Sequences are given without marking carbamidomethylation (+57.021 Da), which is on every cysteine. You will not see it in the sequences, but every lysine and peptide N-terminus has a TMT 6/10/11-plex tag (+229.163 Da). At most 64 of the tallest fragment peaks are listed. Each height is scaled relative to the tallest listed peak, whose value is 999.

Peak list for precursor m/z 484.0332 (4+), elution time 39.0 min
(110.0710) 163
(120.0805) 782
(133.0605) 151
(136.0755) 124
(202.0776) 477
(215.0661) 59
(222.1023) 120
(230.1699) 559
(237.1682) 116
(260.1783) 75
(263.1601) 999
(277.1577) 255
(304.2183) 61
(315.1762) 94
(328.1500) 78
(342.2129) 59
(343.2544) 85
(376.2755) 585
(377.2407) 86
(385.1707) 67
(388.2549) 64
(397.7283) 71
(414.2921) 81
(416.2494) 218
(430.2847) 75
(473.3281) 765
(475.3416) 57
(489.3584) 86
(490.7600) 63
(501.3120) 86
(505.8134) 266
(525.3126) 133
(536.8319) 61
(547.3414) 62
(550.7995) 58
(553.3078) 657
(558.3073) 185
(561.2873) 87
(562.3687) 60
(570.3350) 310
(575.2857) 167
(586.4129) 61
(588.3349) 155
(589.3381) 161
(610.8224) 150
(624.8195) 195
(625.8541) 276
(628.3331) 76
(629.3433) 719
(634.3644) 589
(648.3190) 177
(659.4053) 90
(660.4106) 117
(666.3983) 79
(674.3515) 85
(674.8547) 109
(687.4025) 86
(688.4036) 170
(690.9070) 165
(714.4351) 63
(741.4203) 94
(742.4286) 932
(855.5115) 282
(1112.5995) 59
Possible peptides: not identified

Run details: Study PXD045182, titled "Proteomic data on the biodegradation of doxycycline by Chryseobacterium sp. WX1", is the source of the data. The origin of the sample is Chryseobacterium sp. P567. Cells lysed in 8 M urea/1% SDS with sonication, BCA quantified, reduced, alkylated, digested; peptides TMT-labelled, pooled, fractionated by high-pH C18 UPLC; fractions analysed on Orbitrap Exploris 480. The protease here was trypsin. The fragmentation method was HCD, and the measurements were made on Orbitrap Exploris 480.